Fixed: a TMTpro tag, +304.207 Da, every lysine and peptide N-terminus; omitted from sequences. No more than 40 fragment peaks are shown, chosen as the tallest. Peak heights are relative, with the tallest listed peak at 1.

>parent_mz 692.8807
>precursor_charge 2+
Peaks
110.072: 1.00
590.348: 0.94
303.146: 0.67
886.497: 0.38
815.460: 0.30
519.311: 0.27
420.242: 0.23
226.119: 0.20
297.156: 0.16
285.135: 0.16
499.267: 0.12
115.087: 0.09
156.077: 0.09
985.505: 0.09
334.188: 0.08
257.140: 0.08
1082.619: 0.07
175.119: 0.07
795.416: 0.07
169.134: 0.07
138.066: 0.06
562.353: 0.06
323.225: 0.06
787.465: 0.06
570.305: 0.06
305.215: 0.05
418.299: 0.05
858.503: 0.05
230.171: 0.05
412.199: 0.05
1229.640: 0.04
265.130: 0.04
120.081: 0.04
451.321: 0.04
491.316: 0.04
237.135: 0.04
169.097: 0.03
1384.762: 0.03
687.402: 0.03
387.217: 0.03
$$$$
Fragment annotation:
303.146 → y2
499.267 → y4
570.305 → y5
795.416 → y7
420.242 → b1
519.311 → b2
590.348 → b3
687.402 → b4
815.460 → b5
886.497 → b6
1082.619 → b8
285.135 → y2-H2O
491.316 → a2
562.353 → a3
787.465 → a5
858.503 → a6
1384.762 → precursor
169.097 → int AP
226.119 → int PQ
237.135 → int VH
297.156 → int APQ
334.188 → int PVH
110.072 → Imm-H
120.081 → Imm-F
305.215 → tag ion
Putative IDs:
* DVAPQAPVHF | high, 99%
PTMs: only the fixed ones; Theoretical neutral mass: 1383.7471 Da; Mass error: -0.2 ppm; Matched intensity: 85%; Bonds covered: 7 of 9; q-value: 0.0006; From protein: Adenosine 5'-monophosphoramidase HINT2 (HINT2, Q9BX68); Specificity: one end was not made by the enzyme

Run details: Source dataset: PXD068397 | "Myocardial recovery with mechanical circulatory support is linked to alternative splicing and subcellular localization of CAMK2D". This sample is of Homo sapiens origin. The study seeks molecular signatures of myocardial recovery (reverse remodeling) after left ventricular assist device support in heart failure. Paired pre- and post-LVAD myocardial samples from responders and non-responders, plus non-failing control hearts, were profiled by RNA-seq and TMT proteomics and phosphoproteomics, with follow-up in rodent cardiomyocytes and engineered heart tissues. The digestion used trypsin. Mass spectrometer used: Q Exactive HF-X. Where isotope peaks gave a fragment's charge, it was converted to its singly charged m/z.